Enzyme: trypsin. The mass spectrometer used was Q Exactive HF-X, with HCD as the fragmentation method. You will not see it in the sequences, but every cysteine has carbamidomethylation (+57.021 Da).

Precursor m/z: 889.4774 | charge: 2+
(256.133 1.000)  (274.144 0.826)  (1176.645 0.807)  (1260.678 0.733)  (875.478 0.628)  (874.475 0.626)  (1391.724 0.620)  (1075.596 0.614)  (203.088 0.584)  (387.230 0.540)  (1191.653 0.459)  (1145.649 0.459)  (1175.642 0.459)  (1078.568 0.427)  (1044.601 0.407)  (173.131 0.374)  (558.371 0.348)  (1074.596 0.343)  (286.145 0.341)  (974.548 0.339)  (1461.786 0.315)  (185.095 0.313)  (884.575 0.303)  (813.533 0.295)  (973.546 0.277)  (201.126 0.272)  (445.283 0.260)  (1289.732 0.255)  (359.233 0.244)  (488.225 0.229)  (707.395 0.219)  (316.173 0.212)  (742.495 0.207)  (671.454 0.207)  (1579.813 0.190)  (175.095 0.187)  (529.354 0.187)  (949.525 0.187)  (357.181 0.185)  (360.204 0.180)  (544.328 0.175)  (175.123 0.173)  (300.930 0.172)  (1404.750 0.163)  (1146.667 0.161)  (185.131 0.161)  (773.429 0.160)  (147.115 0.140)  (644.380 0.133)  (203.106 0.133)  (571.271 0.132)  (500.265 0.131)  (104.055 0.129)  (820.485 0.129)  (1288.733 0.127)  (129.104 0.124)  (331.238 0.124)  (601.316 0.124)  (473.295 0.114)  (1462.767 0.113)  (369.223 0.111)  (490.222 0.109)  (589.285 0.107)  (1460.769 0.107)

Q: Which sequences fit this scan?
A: TTALMDTCAAAILNAIK 0.99

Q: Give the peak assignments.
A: 104.055 (imm. M); 129.104 (y1-18); 147.115 (y1); 185.095 (b2-18); 203.106 (b2); 256.133 (b3-18); 274.144 (b3); 331.238 (y3); 359.233 (a4); 369.223 (b4-18); 387.230 (b4); 445.283 (y4); 500.265 (b5-18); 558.371 (y5); 671.454 (y6); 742.495 (y7); 813.533 (y8); 884.575 (y9); 1044.601 (y10); 1145.649 (y11); 1260.678 (y12); 1391.724 (y13)
Probable co-eluting peptide: MALGDLTTVTEDLQIR/2 at m/z 888.48, with 175.123 (y1); 203.088 (b2); 316.173 (b3); 488.225 (b5); 529.354 (y4); 644.380 (y5); 773.429 (y6); 874.475 (y7); 973.546 (y8); 1074.596 (y9); 1175.642 (y10); 1288.733 (y11)